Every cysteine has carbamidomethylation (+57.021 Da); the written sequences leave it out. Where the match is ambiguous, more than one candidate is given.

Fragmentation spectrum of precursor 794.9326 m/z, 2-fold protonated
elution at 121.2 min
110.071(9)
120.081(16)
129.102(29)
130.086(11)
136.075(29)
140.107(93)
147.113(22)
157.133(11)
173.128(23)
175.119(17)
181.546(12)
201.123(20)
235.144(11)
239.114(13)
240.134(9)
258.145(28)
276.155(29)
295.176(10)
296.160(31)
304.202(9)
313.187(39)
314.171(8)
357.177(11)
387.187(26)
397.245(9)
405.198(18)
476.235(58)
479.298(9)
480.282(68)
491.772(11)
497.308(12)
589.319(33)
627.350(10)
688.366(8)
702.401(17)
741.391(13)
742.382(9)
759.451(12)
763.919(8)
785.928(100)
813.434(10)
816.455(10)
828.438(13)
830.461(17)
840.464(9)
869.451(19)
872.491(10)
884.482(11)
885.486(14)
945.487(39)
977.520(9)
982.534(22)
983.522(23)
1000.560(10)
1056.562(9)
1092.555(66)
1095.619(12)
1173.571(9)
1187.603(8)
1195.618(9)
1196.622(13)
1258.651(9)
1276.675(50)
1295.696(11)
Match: QK[Propionyl]K[Propionyl]FDQLLAEEK
Confidence: probable
Not ruled out: none
Modifications: propionylation on K2 and propionylation on K3
Matched intensity: 67%
Bond coverage: 10 of 11
Measured neutral mass: 1587.851 Da
Explained peaks:
110.071(9) = n/a
120.081(16) = imm F
129.102(29) = y1-H2O
130.086(11) = y1-NH3
136.075(29) = n/a
140.107(93) = n/a
147.113(22) = y1
157.133(11) = n/a
173.128(23) = n/a
175.119(17) = n/a
181.546(12) = n/a
201.123(20) = n/a
235.144(11) = n/a
239.114(13) = n/a
240.134(9) = n/a
258.145(28) = y2-H2O
276.155(29) = y2
295.176(10) = b2-H2O
296.160(31) = b2-NH3
304.202(9) = n/a
313.187(39) = b2
314.171(8) = internal-LAE
357.177(11) = internal-DQL
387.187(26) = y3-H2O
397.245(9) = n/a
405.198(18) = y3
476.235(58) = y4
479.298(9) = b3-H2O
480.282(68) = b3-NH3
491.772(11) = b7-H2O²⁺
497.308(12) = b3
589.319(33) = y5
627.350(10) = b4-NH3
688.366(8) = n/a
702.401(17) = y6
741.391(13) = b5-H2O
742.382(9) = b5-NH3
759.451(12) = n/a
763.919(8) = n/a
785.928(100) = p-H2O²⁺
813.434(10) = y7-NH3
816.455(10) = n/a
828.438(13) = n/a
830.461(17) = y7
840.464(9) = n/a
869.451(19) = b6-H2O
872.491(10) = n/a
884.482(11) = n/a
885.486(14) = n/a
945.487(39) = y8
977.520(9) = n/a
982.534(22) = b7-H2O
983.522(23) = b7-NH3
1000.560(10) = n/a
1056.562(9) = n/a
1092.555(66) = y9
1095.619(12) = b8-H2O
1173.571(9) = n/a
1187.603(8) = n/a
1195.618(9) = n/a
1196.622(13) = n/a
1258.651(9) = n/a
1276.675(50) = y10
1295.696(11) = b10-H2O

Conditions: Organisms in this study: Escherichia coli and Homo sapiens. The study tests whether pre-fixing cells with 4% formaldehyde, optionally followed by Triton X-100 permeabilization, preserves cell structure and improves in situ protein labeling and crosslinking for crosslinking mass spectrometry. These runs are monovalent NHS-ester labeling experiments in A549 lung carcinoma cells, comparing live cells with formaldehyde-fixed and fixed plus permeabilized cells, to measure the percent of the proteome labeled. The sample: strain: A549; material: cells; treatment: no fixation; dose: 1 mM labeling reagent; time: 30 min labeling; medium: Ham's F-12K with 10% FBS. Protein digestion was performed with trypsin. Instrument = Orbitrap Eclipse; fragmentation = HCD.